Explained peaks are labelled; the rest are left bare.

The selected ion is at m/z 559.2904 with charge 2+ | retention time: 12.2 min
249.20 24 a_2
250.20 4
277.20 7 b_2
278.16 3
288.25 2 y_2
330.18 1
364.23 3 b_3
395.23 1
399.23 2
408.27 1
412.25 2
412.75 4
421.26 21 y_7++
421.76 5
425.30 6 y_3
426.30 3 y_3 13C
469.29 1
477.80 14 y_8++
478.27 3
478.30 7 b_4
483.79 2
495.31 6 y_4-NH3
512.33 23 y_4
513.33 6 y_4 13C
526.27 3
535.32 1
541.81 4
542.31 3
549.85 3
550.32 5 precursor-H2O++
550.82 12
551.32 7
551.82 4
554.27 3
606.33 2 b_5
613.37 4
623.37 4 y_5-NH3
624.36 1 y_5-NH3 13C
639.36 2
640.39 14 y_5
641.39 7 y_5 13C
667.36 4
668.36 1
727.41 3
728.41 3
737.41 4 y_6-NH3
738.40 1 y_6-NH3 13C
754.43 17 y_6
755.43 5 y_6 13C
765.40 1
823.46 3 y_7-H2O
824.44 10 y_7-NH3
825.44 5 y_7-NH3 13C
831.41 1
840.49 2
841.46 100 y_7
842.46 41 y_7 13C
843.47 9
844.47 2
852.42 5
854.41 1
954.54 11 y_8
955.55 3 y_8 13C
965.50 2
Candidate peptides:
1. YISNQSHLR (confident)
Modified residues: none; Elemental formula: C48H76N16O15; Monoisotopic mass: 1116.5676 Da; Source protein: Carboxypeptidase S (CPS1, P27614); Neutral mass: 1116.566 Da

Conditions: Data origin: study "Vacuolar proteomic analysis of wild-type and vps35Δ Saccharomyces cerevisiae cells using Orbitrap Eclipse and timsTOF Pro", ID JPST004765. The biological material was derived from Saccharomyces cerevisiae. The sample: strain: BY4741; material: isolated vacuoles; genotype: vps35 deletion; time: stationary phase. For digestion, trypsin was used. Low-resolution MS/MS; allow 0.5 m/z on fragment masses.